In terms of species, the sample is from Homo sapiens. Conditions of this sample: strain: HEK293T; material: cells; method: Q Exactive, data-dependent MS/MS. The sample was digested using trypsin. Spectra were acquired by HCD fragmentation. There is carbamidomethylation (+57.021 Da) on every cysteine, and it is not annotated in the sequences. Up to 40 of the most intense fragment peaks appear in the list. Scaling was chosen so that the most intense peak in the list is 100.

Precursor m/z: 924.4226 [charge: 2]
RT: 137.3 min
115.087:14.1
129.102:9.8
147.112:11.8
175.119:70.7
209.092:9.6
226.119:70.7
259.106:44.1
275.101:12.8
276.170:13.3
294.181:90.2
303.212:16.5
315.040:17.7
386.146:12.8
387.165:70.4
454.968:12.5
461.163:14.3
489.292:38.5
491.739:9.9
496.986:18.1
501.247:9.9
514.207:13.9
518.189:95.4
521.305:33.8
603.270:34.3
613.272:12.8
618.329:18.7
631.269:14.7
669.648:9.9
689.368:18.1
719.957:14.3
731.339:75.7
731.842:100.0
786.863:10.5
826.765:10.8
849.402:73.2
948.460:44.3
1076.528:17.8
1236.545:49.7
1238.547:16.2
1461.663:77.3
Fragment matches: {"175.12": "y1", "303.21": "y2", "489.29": "y3", "618.33": "y4", "689.37": "y5", "849.40": "y6", "948.46": "y7", "1076.53": "y8", "1236.55": "y9", "1461.66": "y11", "731.34": "y11 2+", "259.11": "b2", "387.17": "b3", "786.86": "y12-NH3 2+", "226.12": "internal QP", "386.15": "internal PQC", "514.21": "internal QPQC", "613.27": "internal PQCQV", "731.84": "y11 2+ iso1"}
Ranking:
  [-17.0265]-QFQPQCQVCAEWKR (99%)
Elemental formula: C80H118N24O23S2
Calculated monoisotopic mass: 1846.8243 Da
Mass error: +3.4 ppm
Matched intensity: 64%
Species: Homo sapiens
Residues whose order the peaks leave open: Q1-F2, P4-Q5